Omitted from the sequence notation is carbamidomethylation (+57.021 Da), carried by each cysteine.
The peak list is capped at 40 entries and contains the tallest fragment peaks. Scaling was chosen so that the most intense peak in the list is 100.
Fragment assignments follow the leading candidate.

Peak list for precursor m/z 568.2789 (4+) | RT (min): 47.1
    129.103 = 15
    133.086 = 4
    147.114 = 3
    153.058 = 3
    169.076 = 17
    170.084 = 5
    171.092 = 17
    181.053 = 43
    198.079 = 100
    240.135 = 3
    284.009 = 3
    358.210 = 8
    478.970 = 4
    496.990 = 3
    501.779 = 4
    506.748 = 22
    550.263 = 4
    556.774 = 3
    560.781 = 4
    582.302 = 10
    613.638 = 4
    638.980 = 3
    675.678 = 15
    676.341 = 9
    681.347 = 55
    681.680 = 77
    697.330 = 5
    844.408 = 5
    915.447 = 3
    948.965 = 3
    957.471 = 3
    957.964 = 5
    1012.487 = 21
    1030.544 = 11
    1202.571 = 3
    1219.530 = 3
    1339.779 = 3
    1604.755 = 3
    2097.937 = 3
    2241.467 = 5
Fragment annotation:
| m/z | ion |
|---|---|
| 147.114 | y1 |
| 358.210 | y3 |
| 582.302 | y5 |
| 697.330 | y6 |
| 844.408 | y7 |
| 1012.487 | y9 |
| 506.748 | y9++ |
| 550.263 | y10++ |
| 957.471 | y17++ |
| 681.347 | y18+++ |
| 129.103 | y1-H2O |
| 171.092 | y3-NH3++ |
| 948.965 | y17-NH3++ |
| 681.680 | y18+++ isotope |
| 957.964 | y17++ isotope |
First choice: [+42.0106]-WKELSKEDLSPAFDHSPNK [0.90]
Elemental formula: C102H152N26O33
Calculated mass: 2269.1015 Da
Cleavages seen: 9 of 18
Protein's organism: Homo sapiens
Neutral mass: 2269.086 Da

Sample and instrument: The sample under study is from Homo sapiens. Enzyme used for proteolysis: trypsin. Fragmentation | HCD.